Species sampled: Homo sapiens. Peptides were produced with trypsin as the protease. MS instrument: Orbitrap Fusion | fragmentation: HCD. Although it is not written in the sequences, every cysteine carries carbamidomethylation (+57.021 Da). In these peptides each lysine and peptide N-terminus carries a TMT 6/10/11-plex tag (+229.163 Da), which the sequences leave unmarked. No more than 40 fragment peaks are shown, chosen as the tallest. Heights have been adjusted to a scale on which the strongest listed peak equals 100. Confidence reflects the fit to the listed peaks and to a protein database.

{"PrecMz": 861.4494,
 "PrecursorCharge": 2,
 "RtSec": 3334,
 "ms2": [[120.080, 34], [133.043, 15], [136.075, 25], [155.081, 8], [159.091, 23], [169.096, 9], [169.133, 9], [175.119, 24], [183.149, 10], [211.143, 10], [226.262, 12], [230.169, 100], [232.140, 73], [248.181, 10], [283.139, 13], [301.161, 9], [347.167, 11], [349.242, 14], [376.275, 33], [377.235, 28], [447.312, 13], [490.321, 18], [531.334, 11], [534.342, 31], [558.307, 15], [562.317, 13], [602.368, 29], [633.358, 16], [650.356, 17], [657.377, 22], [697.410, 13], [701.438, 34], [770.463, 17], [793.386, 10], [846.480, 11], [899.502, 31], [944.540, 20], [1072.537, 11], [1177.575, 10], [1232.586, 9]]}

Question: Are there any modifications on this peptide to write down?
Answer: Yep: deamidation on N11.

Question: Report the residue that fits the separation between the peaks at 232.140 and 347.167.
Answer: The step is 115.027; asparagine (N) with deamidation has residue mass 115.027 and matches it.

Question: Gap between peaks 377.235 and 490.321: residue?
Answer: Observed difference: 113.086. Matching residue: leucine or isoleucine (L/I). Residue mass: 113.084.

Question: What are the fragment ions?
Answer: 230.169 = cleaved tag; 232.140 = y2; 120.080 = F immonium; 377.235 = b1; 175.119 = y1; 490.321 = b2; 650.356 = b3; 133.043 = C(cam) immonium; 349.242 = a1; 846.480 = b5; 347.167 = y3; 1072.537 = y10; 1232.586 = y11

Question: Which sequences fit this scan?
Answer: FICPVVGLEMN[Deamidated]GR
ID confidence: almost certain